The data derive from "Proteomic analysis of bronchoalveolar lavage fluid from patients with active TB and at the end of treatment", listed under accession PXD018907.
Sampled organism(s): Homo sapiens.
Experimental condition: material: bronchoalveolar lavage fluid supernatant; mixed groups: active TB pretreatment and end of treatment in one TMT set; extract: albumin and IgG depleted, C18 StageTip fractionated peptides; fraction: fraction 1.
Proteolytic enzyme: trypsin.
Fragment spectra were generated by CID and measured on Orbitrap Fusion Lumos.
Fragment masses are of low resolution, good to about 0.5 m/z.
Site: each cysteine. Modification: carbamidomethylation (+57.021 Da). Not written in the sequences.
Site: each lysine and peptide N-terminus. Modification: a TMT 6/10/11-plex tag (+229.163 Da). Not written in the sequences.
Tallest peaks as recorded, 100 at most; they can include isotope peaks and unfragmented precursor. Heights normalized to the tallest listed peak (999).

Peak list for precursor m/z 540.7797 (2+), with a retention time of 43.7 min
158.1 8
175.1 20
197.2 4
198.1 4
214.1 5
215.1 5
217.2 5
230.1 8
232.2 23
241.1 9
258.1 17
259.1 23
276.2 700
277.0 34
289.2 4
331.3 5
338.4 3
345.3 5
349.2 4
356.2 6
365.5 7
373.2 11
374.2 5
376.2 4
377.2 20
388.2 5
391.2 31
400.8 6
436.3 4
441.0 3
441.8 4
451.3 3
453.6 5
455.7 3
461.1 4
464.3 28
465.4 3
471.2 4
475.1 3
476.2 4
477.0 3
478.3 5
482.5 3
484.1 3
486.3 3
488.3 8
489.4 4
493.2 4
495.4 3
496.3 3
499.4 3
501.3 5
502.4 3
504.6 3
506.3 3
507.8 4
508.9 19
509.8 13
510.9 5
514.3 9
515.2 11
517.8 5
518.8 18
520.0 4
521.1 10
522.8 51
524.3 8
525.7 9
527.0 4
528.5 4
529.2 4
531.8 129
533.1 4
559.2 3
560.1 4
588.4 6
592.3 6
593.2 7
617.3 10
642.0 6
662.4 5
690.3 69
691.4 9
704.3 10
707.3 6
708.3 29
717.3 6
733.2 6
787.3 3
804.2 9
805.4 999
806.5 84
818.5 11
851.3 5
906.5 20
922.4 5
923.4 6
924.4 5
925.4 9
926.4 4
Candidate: FSPEN[Deamidated]TR [99%]
Formula: C44[13C]4H74N11[15N]O16
Precursor error: -0.2 ppm
Share of listed intensity explained: 77%
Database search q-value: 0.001
Order not shown by the fragments: P3-E4
Labelled peaks: 175.1 [y1]; 276.2 [y2]; 391.2 [y3]; 377.2 [b1]; 464.3 [b2]; 690.3 [b4]; 805.4 [b5]; 906.5 [b6]; 259.1 [y2-NH3]; 531.8 [parent-H2O++]; 465.4 [b2 M+1]; 691.4 [b4 M+1]; 806.5 [b5 M+1]